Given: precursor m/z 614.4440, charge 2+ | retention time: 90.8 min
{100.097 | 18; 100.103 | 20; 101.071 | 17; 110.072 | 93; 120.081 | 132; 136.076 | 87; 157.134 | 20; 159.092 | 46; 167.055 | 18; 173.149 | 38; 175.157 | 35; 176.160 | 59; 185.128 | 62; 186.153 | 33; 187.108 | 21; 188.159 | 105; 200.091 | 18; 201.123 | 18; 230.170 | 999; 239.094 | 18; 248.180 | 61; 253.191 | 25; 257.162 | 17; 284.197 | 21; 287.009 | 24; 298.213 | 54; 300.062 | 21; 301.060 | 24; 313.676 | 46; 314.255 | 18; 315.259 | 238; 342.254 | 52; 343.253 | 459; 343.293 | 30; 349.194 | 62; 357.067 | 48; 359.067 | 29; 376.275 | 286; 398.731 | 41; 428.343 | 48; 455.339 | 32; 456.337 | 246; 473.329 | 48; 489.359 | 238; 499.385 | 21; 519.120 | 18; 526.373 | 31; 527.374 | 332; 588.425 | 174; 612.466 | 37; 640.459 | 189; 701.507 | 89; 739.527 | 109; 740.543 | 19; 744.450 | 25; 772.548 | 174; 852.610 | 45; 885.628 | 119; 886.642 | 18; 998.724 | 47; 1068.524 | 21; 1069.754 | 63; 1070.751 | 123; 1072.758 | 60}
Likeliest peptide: [TMT6plex]-LIAIVLK[TMT6plex] (confidence 0.99)
Molecular formula: C54[13C]8H112N10[15N]2O12
Monoisotopic mass: 1226.8732 Da
Intensity explained: 69%
Backbone bonds with an ion: 6 of 6
Neutral mass: 1226.873 Da
Termini: one end was not made by the enzyme
Stretches of unproven order: none
Labelled peaks:
int. IA-CO	157.13
int. IA	185.13
intact tag	230.17
int. AIV	284.20
int. IAI	298.21
a1	315.26
b1	343.25
y1	376.28
a2	428.34
b2	456.34
y2	489.36
b3	527.37
y3	588.43
a4	612.47
b4	640.46
y4	701.51
b5	739.53
y5	772.55
b6	852.61
y6	885.63

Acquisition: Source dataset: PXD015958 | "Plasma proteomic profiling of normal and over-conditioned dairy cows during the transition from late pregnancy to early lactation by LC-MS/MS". The biological material was derived from Bos taurus. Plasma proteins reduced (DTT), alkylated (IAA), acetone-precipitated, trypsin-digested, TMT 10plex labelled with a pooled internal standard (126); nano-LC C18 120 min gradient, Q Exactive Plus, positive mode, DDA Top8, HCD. Experimental condition: strain: Holstein; material: blood plasma. Digested with trypsin. Acquired on Q Exactive Plus.